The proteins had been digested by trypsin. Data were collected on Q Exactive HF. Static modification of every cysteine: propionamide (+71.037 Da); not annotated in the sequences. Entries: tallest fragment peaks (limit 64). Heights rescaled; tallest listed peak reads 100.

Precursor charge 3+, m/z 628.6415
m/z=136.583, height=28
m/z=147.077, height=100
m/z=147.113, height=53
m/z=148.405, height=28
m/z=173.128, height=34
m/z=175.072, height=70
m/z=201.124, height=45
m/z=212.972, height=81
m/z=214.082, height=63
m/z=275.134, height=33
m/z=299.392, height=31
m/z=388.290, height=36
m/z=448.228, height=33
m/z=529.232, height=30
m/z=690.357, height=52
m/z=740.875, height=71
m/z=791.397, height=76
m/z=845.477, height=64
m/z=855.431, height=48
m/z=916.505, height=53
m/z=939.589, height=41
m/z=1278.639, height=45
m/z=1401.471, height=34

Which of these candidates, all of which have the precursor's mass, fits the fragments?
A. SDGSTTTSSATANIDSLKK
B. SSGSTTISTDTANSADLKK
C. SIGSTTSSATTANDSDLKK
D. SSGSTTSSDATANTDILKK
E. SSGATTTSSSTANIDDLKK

Answer: E
b and y ion matches: 2 for A, 4 for B, 3 for C, 4 for D and 10 for E.

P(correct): 0.99
Identified fragments:
ion	m/z
a2	147.077
y1	147.113
b2	175.072
b3-H2O	214.082
y3	388.290
y13²⁺	690.357
y14²⁺	740.875
y15²⁺	791.397
y7	845.477
y17²⁺	855.431
y8	916.505
y12	1278.639